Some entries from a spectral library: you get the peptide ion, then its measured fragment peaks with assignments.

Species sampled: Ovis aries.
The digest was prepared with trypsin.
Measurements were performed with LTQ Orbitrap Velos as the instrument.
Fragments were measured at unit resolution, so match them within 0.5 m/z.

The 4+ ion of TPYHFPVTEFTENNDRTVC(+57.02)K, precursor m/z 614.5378
203.10 13
231.05 15
307.23 13 y2
372.30 18 b6^2+
407.87 23
421.95 30 b7^2+
454.66 15
457.32 20
477.39 12
482.34 15
499.32 21 b4
504.04 17 y8^2+
513.61 16
514.45 17
516.38 16
524.54 26
528.00 23
533.43 14
537.03 24 b9^2+
539.67 14
550.31 12
551.22 13
554.26 14
557.10 18
560.51 12
568.46 31 y9^2+
570.53 15
572.36 49
573.40 20
574.59 14
576.41 13
584.49 22
586.35 13
588.26 14
618.97 14 y10^2+
628.38 15 b5-H2O
636.00 17
643.41 21
644.42 25
646.34 50 b5
647.51 21 b5 M+1
660.33 13
683.92 14
692.57 81 y11^2+
693.42 12
741.49 18
742.62 12
747.57 20
751.64 13
757.07 68 y12^2+
757.91 14
762.43 13
798.63 19
800.11 14
807.69 100 y13^2+
808.52 18
813.64 19
842.50 53 b7
843.59 17 b7 M+1
857.43 16
885.52 24
905.67 12 y15^2+
943.57 18 b8
1073.61 16
Certainty: near certain, 99%